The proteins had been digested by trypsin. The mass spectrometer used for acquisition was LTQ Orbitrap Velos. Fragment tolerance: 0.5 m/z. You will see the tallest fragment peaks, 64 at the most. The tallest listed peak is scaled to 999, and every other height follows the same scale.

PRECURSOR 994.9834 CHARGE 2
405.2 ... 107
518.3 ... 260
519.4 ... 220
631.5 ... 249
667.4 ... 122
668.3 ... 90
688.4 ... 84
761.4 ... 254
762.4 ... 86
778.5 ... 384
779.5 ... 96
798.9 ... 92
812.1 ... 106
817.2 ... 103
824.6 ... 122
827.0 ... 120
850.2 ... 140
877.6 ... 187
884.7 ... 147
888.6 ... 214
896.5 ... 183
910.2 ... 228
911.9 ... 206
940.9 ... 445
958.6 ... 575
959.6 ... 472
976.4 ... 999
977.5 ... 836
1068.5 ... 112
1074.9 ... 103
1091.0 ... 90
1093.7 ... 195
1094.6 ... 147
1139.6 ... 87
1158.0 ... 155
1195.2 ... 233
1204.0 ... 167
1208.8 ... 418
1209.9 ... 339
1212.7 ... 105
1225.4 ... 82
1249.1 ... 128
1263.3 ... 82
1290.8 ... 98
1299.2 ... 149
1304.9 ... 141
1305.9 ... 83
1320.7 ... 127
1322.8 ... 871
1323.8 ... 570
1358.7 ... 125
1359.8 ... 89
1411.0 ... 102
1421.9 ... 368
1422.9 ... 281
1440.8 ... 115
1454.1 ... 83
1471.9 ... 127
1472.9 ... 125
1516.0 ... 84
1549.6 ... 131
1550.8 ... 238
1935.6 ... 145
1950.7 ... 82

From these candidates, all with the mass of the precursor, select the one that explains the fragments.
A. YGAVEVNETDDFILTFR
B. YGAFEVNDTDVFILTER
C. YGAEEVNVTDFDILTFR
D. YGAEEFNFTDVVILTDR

(B)

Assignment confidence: 0.99
Fragment annotation: y3+ 405.2; y4+ 518.3; y5+ 631.5; b6+ 667.4; y6-NH3+ 761.4; y6-NH3+ 13C 762.4; y6+ 778.5; y6+ 13C 779.5; y7+ 877.6; b8+ 896.5; y9+ 1093.7; y9+ 13C 1094.6; y10+ 1208.8; y10+ 13C 1209.9; y11+ 1322.8; y11+ 13C 1323.8; b12+ 1358.7; b12+ 13C 1359.8; y12+ 1421.9; y12+ 13C 1422.9; b13+ 1471.9; b13+ 13C 1472.9; y13+ 1550.8